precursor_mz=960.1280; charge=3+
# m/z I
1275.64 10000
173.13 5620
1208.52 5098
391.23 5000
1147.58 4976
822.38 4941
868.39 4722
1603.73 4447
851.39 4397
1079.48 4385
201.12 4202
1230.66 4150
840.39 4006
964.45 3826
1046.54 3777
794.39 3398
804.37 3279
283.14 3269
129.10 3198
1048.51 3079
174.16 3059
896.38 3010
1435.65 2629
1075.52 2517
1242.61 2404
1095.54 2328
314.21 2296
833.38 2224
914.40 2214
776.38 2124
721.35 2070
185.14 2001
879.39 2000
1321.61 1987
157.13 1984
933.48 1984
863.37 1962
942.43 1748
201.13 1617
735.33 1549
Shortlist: {"TVLVYGHYDVQPANLEDGWNTDPFK": "confident, 99%"}
Elemental formula: C132H188N32O41
Theoretical neutral mass: 2877.3610 Da
Mass error: +0.4 ppm
Intensity explained: 51%
Backbone bonds with an ion: 13 of 24
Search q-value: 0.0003
Neutral mass: 2877.362 Da
Order not shown by the fragments: T1-V2, V4-Y8, P12-A13, G18-W19, N20-D22, P23-K25
Annotated peaks: y1-H2O+ (129.10) | a2+ (173.13) | b2+ (201.12) | int. PAN (283.14) | b3+ (314.21) | y3+ (391.23) | y6+ (721.35) | b8+ (933.48) | y8+ (964.45) | b9+ (1048.51) | y9+ (1079.48) | b10+ (1147.58) | y10+ (1208.52) | b11+ (1275.64) | y11+ (1321.61) | y12+ (1435.65) | y14+ (1603.73)

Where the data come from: The proteins were cleaved with trypsin.